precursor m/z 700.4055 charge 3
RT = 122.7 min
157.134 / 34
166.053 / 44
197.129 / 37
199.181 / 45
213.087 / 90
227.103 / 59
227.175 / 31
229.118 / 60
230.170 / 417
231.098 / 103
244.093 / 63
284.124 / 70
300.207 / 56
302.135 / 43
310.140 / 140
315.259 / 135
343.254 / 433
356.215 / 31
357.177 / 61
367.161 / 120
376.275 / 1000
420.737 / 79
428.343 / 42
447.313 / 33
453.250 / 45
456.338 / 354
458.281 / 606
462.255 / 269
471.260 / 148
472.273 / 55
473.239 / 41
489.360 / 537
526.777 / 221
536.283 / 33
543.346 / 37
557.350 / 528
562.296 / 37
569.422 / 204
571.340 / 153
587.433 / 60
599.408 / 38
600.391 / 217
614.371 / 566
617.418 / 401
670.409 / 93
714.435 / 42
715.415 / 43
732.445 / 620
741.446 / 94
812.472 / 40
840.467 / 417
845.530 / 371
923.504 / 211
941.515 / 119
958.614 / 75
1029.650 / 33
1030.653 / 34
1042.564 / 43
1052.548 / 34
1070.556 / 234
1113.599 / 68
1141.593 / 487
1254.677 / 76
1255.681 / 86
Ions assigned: 376.28 [y(1)], 489.36 [y(2)], 617.42 [y(3)], 732.45 [y(4)], 845.53 [y(5)], 958.61 [y(6)], 1029.65 [y(7)], 343.25 [b(1)], 458.28 [b(2)], 557.35 [b(3)], 614.37 [b(4)], 840.47 [b(6)], 941.52 [b(7)], 1070.56 [b(8)], 1141.59 [b(9)], 1254.68 [b(10)], 599.41 [y(3)-18], 600.39 [y(3)-17], 714.44 [y(4)-18], 715.42 [y(4)-17], 571.34 [y(8)-17^2+], 923.50 [b(7)-18], 1052.55 [b(8)-18], 315.26 [a(1)], 812.47 [a(6)], 1042.56 [a(8)], 1113.60 [a(9)], 199.18 [internal IL-28], 213.09 [internal ET-18], 227.10 [internal PE], 227.18 [internal IL], 229.12 [internal LD], 231.10 [internal ET], 244.09 [internal DQ], 284.12 [internal GPE], 302.14 [internal TEA], 357.18 [internal LDQ], 230.17 [cleaved tag], 1030.65 [y(7) isotope], 1255.68 [b(10) isotope]
Proposed peptide: (tmt)-LDVGPETEAILDQLK(tmt)
Confidence: confident, 99%
Calculated mass: 2098.1927 Da | Intensity explained: 79% | Bonds covered: 13 of 14 | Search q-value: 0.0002 | Precursor neutral mass: 2098.195 Da | Order not fixed by the main ion series: P5-E6

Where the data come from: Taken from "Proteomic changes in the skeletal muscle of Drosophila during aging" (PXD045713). Species sampled: Drosophila melanogaster. Protease for the digest: trypsin. Precursors were fragmented using HCD; instrument: Orbitrap Fusion.